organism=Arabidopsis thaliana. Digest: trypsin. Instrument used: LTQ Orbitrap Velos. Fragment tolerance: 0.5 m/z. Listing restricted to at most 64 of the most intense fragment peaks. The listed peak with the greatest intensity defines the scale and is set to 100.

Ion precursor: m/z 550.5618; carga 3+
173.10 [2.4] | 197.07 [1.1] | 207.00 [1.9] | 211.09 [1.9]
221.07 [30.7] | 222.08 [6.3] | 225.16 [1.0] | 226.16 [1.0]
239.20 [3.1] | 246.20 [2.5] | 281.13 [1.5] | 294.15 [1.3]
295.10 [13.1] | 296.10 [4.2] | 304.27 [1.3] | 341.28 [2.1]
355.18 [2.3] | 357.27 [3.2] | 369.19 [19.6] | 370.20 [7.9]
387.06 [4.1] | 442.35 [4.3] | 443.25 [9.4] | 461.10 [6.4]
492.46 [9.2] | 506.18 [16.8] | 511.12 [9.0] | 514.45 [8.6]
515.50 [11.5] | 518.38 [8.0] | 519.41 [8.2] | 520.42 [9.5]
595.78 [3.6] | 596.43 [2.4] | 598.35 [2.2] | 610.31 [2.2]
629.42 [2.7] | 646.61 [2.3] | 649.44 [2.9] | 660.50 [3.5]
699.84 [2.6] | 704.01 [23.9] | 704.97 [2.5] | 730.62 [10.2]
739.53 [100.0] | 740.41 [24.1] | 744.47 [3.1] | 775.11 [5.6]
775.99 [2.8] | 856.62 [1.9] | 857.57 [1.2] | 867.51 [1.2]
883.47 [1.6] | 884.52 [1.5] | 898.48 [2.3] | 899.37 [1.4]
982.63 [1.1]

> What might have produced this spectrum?
- TAASEAHDSMESEER | 99%

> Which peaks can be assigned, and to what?
173.10	b2
511.12	y14-H2O+++
520.42	y4
595.78	y10++
649.44	y5
660.50	y11++
704.01	y12++
730.62	y13-H2O++ or y13-NH3++
739.53	y13++
775.11	y14++

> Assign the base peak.
The signal at m/z 739.53 is annotated y13++: the last 13 residues (ASEAHDSMESEER), charge 2+.

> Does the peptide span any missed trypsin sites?
No.

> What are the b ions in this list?
b2.